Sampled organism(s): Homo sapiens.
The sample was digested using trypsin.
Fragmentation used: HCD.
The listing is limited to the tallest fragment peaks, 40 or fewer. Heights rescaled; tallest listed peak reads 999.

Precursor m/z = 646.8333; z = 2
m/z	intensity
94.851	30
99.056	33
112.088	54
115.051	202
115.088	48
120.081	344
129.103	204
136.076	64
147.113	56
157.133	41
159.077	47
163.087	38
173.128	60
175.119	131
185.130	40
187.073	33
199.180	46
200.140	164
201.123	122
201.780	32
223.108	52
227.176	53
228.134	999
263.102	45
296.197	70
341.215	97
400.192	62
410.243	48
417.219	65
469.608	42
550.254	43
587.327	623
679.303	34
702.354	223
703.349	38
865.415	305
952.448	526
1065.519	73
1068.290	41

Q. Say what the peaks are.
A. y1 +R (175.119) | y3 +NQ (417.219) | y5 +GL (587.327) | y6 +D (702.354) | y7 +Y (865.415) | y8 +S (952.448) | y9 +L (1065.519) | b1 +[Carbamyl]-A (115.051) | b2 +L (228.134) | b3 +L (341.215) | y3-NH3 (400.192) | b4-H2O (410.243) | a2 (200.140) | int. LS-CO (173.128) | int. LL-CO (199.180) | int. LS (201.123) | int. LL (227.176) | R-NH3 immonium (112.088) | Y immonium (136.076)

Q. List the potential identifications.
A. [Carbamyl]-ALLSYDGLNQR - confident, 99%

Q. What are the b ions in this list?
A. b1, b2 and b3.

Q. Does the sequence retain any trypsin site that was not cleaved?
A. No missed sites.

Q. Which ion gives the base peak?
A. Ion: b2. m/z: 228.134. Corresponds to the first 2 residues (AL), charge 1+.

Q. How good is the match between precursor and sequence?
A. By calculation the m/z is 646.8333, which means an error of 0.0 ppm.